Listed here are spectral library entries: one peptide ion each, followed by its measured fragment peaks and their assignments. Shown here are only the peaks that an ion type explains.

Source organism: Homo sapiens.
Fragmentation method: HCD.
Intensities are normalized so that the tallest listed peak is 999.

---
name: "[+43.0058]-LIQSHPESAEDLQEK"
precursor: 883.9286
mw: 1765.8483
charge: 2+
mass: [129.102, 130.086, 147.112, 157.097, 197.103, 198.086, 216.097, 225.097, 242.149, 258.107, 258.143, 270.180, 276.155, 311.170, 329.180, 357.174, 386.202, 387.184, 398.239, 404.212, 466.242, 467.261, 485.270, 517.295, 573.271, 594.333, 604.320, 622.327, 629.238, 632.323, 632.787, 641.797, 685.312, 740.333, 740.836, 749.338, 761.367, 805.883, 820.427, 832.403, 848.420, 874.923, 875.417, 919.432, 988.480, 1048.472, 1135.540, 1145.527, 1233.535, 1250.559, 1264.575, 1282.582, 1363.646, 1369.620, 1474.688, 1480.644, 1491.705, 1620.747]
relInt: [225, 74, 146, 94, 42, 32, 56, 51, 142, 21, 130, 135, 135, 46, 48, 34, 74, 72, 66, 49, 34, 43, 122, 263, 40, 93, 169, 134, 43, 65, 48, 106, 42, 68, 116, 73, 44, 211, 29, 56, 35, 69, 245, 102, 20, 45, 51, 999, 43, 154, 33, 99, 60, 141, 57, 34, 35, 32]
label: ["a1", "y1-NH3", "y1", "b1", "int(SH-CO)", "int(QS-H2O)", "int(QS)", "int(SH)", "int(IQ)", "int(QE)", "y2-H2O", "b2", "y2", "int(IQS-H2O)", "int(IQS)", "int(DLQ)", "y3-H2O", "y3-NH3", "b3", "y3", "int(IQSH)", "b4-H2O", "b4", "y4", "y10^2", "a5", "b5-H2O", "b5", "int(PESAED)", "y5", "y11-H2O^2", "y11^2", "y12^2", "y13-H2O^2", "y13-NH3^2", "y13^2", "y6", "y14^2", "a7", "y7", "b7", "p-H2O^2", "p-NH3^2", "y8", "b9-H2O", "y9", "b10", "y10", "b11-NH3", "b11", "y11-H2O", "y11", "b12", "y12", "b13-NH3", "y13-NH3", "b13", "b14"]
Match confidence: 99%

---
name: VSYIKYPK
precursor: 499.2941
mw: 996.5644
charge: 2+
mass: [129.104, 130.088, 136.077, 147.114, 159.114, 187.110, 223.109, 226.156, 242.188, 244.168, 251.104, 261.125, 292.168, 332.162, 364.190, 405.251, 406.241, 407.234, 449.758, 535.328, 568.316, 648.414, 811.479, 898.511]
relInt: [596, 87, 999, 130, 516, 375, 427, 65, 89, 687, 120, 89, 61, 294, 67, 91, 436, 503, 402, 384, 374, 571, 660, 624]
label: ["y1-H2O", "y1-NH3", "imm Y", "y1", "a2", "b2", "int(SY-CO)", "y2-H2O", "int(IK)", "y2", "int(SY)", "int(YP)", "int(KY)", "b3-H2O", "int(SYI)", "int(YIK)", "y6^2", "y3", "y7^2", "y4", "int(YIKY)", "y5", "y6", "y7"]
Match confidence: 99%

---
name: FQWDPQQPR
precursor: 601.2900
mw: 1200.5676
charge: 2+
mass: [120.082, 159.093, 175.120, 226.120, 248.140, 259.110, 272.173, 276.136, 313.177, 354.180, 400.235, 518.754, 528.296, 608.319, 625.346, 740.374, 926.454, 1037.490]
relInt: [556, 26, 29, 17, 13, 97, 136, 275, 24, 49, 25, 42, 21, 19, 999, 159, 375, 44]
label: ["imm F", "imm W", "y1", "int(PQ)", "a2", "b2-NH3", "y2", "b2", "y5^2", "int(PQQ)", "y3", "y8-H2O^2", "y4", "y5-NH3", "y5", "y6", "y7", "y8-NH3"]
Match confidence: 90%

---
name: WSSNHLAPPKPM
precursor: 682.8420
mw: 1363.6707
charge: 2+
mass: [110.071, 150.058, 159.091, 195.112, 226.154, 247.110, 251.150, 252.109, 274.118, 322.186, 323.207, 339.140, 343.139, 365.192, 375.206, 394.245, 426.169, 436.231, 447.216, 452.223, 472.257, 569.310, 584.256, 589.802, 594.243, 595.223, 608.318, 608.815, 612.250, 640.348, 674.329, 697.338, 707.324, 708.311, 725.333, 768.376, 778.360, 779.348, 796.371, 893.422, 1091.571, 1101.538, 1118.570, 1178.606]
relInt: [32, 12, 60, 15, 172, 999, 15, 13, 14, 10, 445, 17, 10, 12, 28, 29, 18, 10, 28, 14, 24, 352, 49, 14, 14, 34, 16, 18, 75, 51, 22, 61, 23, 43, 130, 87, 54, 113, 388, 34, 15, 21, 52, 13]
label: ["imm H", "y1", "imm W", "int(PP)", "int(PK)", "y2", "int(HL)", "int(NH)", "b2", "int(HLA)", "int(PPK)", "int(SNH)", "b3-H2O", "int(NHL)", "y3", "int(APPK)", "int(SSNH)", "int(NHLA)", "b8^2", "int(SNHL)", "y4", "y5", "a5", "y11^2", "b5-H2O", "b5-NH3", "b11^2", "b11^2 isotope", "b5", "y6", "p-NH3^2", "a6", "b6-H2O", "b6-NH3", "b6", "a7", "b7-H2O", "b7-NH3", "b7", "b8", "y10", "b10-NH3", "b10", "y11"]
Match confidence: 99%